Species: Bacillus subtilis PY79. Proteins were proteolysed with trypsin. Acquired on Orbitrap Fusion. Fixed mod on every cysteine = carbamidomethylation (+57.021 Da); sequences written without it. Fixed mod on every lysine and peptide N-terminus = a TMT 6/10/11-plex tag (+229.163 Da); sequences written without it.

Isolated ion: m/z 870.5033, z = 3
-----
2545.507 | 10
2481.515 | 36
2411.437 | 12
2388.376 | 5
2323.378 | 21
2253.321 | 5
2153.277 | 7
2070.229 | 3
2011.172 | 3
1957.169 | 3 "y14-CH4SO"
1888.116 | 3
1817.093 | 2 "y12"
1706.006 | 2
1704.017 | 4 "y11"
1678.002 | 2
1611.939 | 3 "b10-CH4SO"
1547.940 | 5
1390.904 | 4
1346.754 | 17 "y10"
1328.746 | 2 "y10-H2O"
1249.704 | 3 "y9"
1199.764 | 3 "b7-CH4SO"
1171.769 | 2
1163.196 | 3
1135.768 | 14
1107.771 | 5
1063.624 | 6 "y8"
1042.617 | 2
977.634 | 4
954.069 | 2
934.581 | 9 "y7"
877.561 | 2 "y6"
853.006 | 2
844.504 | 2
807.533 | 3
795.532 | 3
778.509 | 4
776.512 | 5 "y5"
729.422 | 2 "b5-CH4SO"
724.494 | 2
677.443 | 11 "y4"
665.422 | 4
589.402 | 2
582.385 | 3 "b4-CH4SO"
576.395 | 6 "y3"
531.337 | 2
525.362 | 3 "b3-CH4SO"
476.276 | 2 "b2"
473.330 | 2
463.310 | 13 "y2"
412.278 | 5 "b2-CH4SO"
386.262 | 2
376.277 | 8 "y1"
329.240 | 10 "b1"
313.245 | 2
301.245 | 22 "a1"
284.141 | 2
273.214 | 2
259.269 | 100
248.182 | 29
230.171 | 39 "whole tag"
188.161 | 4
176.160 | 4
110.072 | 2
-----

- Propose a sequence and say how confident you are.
  VM(ox)LGM(ox)LKPWEGTVTISK
Chance of being right: 0.99

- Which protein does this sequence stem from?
  High-affinity zinc uptake system ATP-binding protein ZnuC (znuC, O34946), residues 48 to 64.

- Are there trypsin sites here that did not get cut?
  There are none.